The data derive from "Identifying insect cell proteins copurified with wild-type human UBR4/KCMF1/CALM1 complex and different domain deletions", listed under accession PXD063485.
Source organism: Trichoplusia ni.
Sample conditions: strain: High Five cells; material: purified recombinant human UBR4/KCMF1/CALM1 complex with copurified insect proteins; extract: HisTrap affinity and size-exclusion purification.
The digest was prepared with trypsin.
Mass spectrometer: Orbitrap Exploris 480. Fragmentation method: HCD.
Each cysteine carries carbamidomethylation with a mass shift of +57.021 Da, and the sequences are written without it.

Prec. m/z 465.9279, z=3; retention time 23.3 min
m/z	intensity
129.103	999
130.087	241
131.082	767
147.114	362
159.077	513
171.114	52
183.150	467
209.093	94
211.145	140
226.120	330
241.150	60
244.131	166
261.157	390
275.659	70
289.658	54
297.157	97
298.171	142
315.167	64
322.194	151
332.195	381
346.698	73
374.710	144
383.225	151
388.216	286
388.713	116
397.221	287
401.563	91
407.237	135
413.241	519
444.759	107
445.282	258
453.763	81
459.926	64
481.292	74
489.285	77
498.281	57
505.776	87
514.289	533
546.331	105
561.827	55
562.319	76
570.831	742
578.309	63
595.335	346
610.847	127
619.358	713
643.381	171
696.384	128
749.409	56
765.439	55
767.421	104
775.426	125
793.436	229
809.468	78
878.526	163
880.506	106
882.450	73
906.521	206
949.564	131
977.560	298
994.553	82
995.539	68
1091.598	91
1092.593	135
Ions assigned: 147.114 y1 +K, 261.157 y2 +N, 131.082 y2++, 332.195 y3 +A, 445.282 y4 +I, 546.331 y5 +T, 643.381 y6 +P, 322.194 y6++, 514.289 y9++ +NRN, 570.831 y10++ +L, 619.358 y11++ +P, 413.241 y11+++, 159.077 b2 +GT, 129.103 y1-H2O, 130.087 y1-NH3, 244.131 y2-NH3, 315.167 y3-NH3, 505.776 y9-NH3++, 561.827 y10-H2O++, 562.319 y10-NH3++, 610.847 y11-NH3++, 459.926 prec-H2O+++, 183.150 int PL-CO, 211.145 int PL, 481.292 int PLNR, 498.281 int LNRN, 595.335 int PLNRN
Best candidate: GTPLNRNPTIANK
ID confidence: firm
Chemical formula: C59H102N20O19 | Precursor error: -0.8 ppm | Intensity explained: 65% | Backbone bonds with an ion: 9 of 12 | From protein: AT-rich interactive domain-containing protein 4A isoform X2 (LOC113504862, A0A7E5WQX1) | Location: 296-308 | Neutral mass: 1394.762 Da